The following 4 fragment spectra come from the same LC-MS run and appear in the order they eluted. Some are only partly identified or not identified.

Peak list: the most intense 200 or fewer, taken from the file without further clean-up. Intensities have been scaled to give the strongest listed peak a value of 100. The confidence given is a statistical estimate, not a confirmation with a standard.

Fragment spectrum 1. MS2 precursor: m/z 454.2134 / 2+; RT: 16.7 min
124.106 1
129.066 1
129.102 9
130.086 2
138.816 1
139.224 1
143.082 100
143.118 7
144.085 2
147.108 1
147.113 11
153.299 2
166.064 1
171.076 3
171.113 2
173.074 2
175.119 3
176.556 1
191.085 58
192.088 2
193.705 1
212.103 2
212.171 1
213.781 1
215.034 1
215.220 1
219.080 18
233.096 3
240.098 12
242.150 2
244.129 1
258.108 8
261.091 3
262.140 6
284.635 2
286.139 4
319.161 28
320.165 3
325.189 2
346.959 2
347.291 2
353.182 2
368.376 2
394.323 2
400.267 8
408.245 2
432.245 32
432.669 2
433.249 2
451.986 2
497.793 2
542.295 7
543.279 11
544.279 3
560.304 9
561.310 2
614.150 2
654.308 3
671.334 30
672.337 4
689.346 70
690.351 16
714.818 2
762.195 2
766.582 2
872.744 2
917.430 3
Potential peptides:
1. SMEQLGDK	firm
Bond coverage: 6 of 7
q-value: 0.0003
Protein's organism: Candidatus Thiodictyon
Assigned peaks: 129.102 -> y1-18; 130.086 -> y1-17; 143.118 -> internal LG-28; 147.113 -> y1; 171.113 -> internal LG; 191.085 -> a2; 192.088 -> a2 M+1; 219.080 -> b2; 233.096 -> internal ME-28; 240.098 -> internal EQ-18; 242.150 -> internal QL; 244.129 -> y2-18; 258.108 -> internal EQ; 261.091 -> internal ME; 262.140 -> y2; 286.139 -> internal LGD; 319.161 -> y3; 320.165 -> y3 M+1; 432.245 -> y4; 433.249 -> y4 M+1; 542.295 -> y5-18; 543.279 -> y5-17; 544.279 -> y5-17 M+1; 560.304 -> y5; 561.310 -> y5 M+1; 671.334 -> y6-18; 672.337 -> y6-18 M+1; 689.346 -> y6; 690.351 -> y6 M+1

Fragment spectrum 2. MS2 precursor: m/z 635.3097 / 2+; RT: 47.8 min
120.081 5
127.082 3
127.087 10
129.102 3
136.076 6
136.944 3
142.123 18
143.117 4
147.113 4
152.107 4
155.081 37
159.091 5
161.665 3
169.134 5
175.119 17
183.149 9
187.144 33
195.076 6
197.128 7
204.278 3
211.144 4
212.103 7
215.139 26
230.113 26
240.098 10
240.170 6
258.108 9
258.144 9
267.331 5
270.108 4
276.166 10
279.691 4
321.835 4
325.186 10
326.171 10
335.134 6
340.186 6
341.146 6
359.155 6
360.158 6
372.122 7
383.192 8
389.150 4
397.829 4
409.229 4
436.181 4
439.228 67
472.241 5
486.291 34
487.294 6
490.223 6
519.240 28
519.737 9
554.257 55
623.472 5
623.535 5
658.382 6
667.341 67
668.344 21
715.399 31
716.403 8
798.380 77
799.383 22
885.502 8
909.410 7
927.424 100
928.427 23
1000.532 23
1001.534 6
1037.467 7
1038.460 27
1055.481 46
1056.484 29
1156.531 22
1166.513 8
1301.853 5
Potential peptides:
1. LTQEMLDYTR	firm
Bond coverage: 9 of 9
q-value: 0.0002
Protein's organism: Candidatus Thiodictyon
Assigned peaks: 136.076 -> immonium Y; 175.119 -> y1; 187.144 -> a2; 197.128 -> b2-18; 212.103 -> internal TQ-18; 215.139 -> b2; 230.113 -> internal TQ; 240.098 -> internal QE-18; 258.108 -> internal QE; 276.166 -> y2; 325.186 -> b3-18; 326.171 -> b3-17; 341.146 -> internal TQE-18; 359.155 -> internal TQE; 360.158 -> internal MLD; 389.150 -> internal QEM; 439.228 -> y3; 472.241 -> b4; 519.240 -> y8-18^2; 519.737 -> y8-18^2 M+1; 554.257 -> y4; 667.341 -> y5; 668.344 -> y5 M+1; 798.380 -> y6; 799.383 -> y6 M+1; 909.410 -> y7-18; 927.424 -> y7; 928.427 -> y7 M+1; 1037.467 -> y8-18; 1038.460 -> y8-17; 1055.481 -> y8; 1056.484 -> y8 M+1; 1156.531 -> y9
Likely co-fragmented peptide: GPIDAVGTAPIEK, 2+, precursor 634.35. Ions: 147.113 -> y1; 155.081 -> b2; 383.192 -> b4; 486.291 -> y4; 658.382 -> y6; 715.399 -> y7; 885.502 -> y9; 1000.532 -> y10

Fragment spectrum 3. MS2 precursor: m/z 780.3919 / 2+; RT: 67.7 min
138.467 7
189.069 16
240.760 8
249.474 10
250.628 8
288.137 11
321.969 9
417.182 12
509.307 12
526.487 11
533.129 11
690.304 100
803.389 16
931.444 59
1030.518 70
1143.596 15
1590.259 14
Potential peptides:
1. GMVELVQIPSDSER	firm
Bond coverage: 7 of 13
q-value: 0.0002
Protein's organism: Candidatus Thiodictyon
Assigned peaks: 189.069 -> b2; 288.137 -> b3; 417.182 -> b4; 690.304 -> y6; 803.389 -> y7; 931.444 -> y8; 1030.518 -> y9; 1143.596 -> y10

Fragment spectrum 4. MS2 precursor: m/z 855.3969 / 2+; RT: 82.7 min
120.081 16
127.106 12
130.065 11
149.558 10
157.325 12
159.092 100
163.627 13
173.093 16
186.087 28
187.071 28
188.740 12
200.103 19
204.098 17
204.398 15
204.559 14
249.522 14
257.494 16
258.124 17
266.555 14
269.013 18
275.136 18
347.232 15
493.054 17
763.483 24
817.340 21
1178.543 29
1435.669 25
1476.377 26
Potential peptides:
1. LPETAAAM(ox)ETFWAAQG	tentative
Assigned peaks: 120.081 -> immonium F; 159.092 -> immonium W; 173.093 -> internal TA; 186.087 -> y2-18; 187.071 -> y2-17; 200.103 -> internal AQ; 204.098 -> y2; 258.124 -> internal WA; 275.136 -> y3; 1178.543 -> b11; 1435.669 -> b13

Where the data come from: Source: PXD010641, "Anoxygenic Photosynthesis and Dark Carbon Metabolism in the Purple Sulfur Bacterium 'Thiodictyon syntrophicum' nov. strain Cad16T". Sample source (organism): Candidatus Thiodictyon syntrophicum str. Cad16. Purple sulfur bacterium str. Cad16T cultures were incubated in dialysis bags in the Lake Cadagno chemocline for three months. Samples were taken during day (light) and night (dark) to compare the proteome by label-free quantitative proteomics. Sample details: strain: Cad16T; genome: GCA_002813775.1; material: cells from in situ dialysis bag culture; medium: autotrophic Pfennig's medium II; setting: Lake Cadagno chemocline, in situ. The digestion used trypsin. The mass spectrometer used was Q Exactive, with HCD as the fragmentation method.